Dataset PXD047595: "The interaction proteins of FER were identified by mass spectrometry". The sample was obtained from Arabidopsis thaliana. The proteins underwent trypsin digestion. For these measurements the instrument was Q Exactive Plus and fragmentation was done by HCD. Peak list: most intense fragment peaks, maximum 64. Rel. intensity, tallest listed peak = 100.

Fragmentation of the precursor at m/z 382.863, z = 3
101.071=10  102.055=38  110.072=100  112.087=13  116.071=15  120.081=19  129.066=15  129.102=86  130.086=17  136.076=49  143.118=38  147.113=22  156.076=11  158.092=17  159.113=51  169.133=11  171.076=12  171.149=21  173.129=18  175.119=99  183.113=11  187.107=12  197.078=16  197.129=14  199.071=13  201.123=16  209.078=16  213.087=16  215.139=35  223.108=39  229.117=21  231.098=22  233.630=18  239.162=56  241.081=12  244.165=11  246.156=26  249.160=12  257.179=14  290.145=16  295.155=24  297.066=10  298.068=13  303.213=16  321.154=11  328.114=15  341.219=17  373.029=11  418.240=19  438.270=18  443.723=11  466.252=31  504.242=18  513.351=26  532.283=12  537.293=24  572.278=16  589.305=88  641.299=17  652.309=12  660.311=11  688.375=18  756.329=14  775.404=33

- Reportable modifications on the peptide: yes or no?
  The answer is no.

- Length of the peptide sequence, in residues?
  Residue count: 10.

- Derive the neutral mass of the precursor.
  1145.567 Da, where the mass equals 3 times (m/z − 1.00728).

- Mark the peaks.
  y1 +R 175.12
y2 +D 290.15
y3 +K 418.24
y4 +N 532.28
y5 +G 589.31
y5++ 295.16
y6 +V 688.38
y7 +S 775.40
y1-NH3 158.09
y5-NH3 572.28
y8-H2O++ 443.72
a2 215.14
imm E 102.06
imm R-NH3 112.09

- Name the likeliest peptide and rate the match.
  LEESVGNKDR (99%)

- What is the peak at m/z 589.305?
  mz=589.305; ion=y5; description=the last 5 residues (GNKDR), charge 1+

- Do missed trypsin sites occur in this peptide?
  Uncut after K8; total 1.